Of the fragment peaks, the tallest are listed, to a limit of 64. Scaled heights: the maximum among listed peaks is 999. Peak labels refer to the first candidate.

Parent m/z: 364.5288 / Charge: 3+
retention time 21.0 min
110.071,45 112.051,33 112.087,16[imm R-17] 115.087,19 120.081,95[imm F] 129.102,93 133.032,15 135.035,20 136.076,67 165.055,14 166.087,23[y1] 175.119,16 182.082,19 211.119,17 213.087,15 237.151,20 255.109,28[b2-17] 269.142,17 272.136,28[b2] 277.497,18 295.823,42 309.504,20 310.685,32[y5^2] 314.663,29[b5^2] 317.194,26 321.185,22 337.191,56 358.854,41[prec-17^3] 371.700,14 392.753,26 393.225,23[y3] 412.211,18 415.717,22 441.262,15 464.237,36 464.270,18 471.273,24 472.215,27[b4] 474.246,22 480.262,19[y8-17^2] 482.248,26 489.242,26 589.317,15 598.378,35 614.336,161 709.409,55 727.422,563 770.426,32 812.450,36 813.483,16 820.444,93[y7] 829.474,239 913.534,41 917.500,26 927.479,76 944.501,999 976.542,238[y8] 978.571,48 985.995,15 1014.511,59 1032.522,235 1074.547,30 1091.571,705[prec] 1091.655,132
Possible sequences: {"DRAERAARF": 0.90}
Mods: none | Error: +1.3 ppm | Intensity explained: 28% | Cleavages seen: 6 of 8 | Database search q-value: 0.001 | Taxon: Homo sapiens | Order not shown by the fragments: A3-E4, A7-R8

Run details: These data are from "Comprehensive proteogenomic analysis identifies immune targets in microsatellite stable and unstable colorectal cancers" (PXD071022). Biological source: Homo sapiens. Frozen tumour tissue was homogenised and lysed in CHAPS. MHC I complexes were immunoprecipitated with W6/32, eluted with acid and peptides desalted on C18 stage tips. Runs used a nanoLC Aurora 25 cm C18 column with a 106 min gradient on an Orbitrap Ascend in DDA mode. Conditions of this sample: material: primary tumor tissue (colon); clinical group: colorectal adenocarcinoma; extract: HLA class I peptides (W6/32 immunoprecipitation). Digestion protocol: none (no protease). Instrument used: Orbitrap Ascend.